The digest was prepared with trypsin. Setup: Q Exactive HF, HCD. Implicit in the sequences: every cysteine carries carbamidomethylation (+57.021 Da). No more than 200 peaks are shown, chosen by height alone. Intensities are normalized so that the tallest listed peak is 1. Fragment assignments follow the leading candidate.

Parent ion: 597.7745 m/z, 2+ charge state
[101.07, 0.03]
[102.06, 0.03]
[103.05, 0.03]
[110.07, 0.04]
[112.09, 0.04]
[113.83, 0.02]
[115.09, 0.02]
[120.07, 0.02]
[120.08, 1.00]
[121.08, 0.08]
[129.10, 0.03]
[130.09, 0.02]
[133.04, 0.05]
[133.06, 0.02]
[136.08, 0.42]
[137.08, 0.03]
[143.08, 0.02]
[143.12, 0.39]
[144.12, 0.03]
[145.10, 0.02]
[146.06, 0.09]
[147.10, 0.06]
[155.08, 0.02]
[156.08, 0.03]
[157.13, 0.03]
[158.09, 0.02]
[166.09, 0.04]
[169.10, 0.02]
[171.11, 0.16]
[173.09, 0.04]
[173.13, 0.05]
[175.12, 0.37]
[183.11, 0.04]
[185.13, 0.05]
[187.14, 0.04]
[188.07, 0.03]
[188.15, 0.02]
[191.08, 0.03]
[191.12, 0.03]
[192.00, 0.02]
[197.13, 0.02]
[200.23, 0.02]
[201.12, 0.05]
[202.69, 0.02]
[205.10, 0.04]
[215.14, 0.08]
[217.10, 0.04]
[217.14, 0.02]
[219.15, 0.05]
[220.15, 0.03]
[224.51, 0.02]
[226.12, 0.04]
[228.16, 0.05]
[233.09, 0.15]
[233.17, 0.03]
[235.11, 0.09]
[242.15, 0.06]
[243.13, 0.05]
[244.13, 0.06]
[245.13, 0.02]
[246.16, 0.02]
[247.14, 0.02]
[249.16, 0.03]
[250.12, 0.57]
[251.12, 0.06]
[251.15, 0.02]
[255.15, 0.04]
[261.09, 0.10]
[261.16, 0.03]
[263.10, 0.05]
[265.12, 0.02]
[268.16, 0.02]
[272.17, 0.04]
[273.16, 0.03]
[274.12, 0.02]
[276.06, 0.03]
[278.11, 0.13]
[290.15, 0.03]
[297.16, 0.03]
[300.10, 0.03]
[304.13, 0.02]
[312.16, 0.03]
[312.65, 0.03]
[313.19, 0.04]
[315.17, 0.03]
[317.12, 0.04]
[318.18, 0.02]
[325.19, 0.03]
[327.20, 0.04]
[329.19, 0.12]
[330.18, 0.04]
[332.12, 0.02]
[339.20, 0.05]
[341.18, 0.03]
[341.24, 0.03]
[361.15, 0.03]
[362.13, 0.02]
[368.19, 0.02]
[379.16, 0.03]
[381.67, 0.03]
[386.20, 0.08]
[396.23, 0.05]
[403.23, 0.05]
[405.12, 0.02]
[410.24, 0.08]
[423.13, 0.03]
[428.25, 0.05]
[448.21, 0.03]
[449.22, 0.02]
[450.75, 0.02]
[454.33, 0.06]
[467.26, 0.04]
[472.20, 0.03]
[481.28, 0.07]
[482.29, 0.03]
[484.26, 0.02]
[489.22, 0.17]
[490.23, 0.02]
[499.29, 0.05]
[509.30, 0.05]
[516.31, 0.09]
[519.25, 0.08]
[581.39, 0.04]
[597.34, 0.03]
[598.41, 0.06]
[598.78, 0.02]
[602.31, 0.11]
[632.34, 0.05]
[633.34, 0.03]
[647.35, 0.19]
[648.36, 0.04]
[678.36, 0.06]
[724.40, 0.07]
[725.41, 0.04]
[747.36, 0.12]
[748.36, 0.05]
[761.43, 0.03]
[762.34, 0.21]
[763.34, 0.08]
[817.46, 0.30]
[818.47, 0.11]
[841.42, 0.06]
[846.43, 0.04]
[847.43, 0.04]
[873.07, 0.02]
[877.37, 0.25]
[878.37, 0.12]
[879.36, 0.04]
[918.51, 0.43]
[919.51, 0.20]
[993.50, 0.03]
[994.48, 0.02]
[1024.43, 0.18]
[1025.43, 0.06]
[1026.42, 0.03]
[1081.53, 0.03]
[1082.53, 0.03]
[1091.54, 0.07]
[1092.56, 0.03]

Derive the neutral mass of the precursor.
The expression (m/z − 1.00728) × 2 evaluates to 1193.534 Da.

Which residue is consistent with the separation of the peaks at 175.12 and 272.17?
Between the peaks lies a gap of 97.05, matching proline (P), for which the residue mass is 97.05.

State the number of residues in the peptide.
The peptide is 10 residues long.

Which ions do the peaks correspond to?
175.12 y(1), 272.17 y(2), 329.19 y(3), 489.22 y(4), 602.31 y(5), 762.34 y(6), 381.67 y(6)^2+, 877.37 y(7), 1024.43 y(8), 171.11 b(2), 318.18 b(3), 158.09 y(1)-NH3, 255.15 y(2)-NH3, 312.16 y(3)-NH3, 472.20 y(4)-NH3, 143.12 a(2), 423.13 FDC internal, 112.09 Imm-R-NH3, 120.08 Imm-F, 133.04 Imm-C(cam), 121.08 Imm-F iso1, 144.12 a(2) iso1, 490.23 y(4) iso1, 763.34 y(6) iso1, 878.37 y(7) iso1, 1025.43 y(8) iso1, 1026.42 y(8) iso2

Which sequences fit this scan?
{"GLFDCICGPR": "almost certain"}
Probably co-isolated: NYTGIMLIDR (2+, m/z 598.31): 278.11 b(2), 290.15 y(2), 379.16 b(3), 516.31 y(4), 647.35 y(5), 817.46 y(7), 918.51 y(8)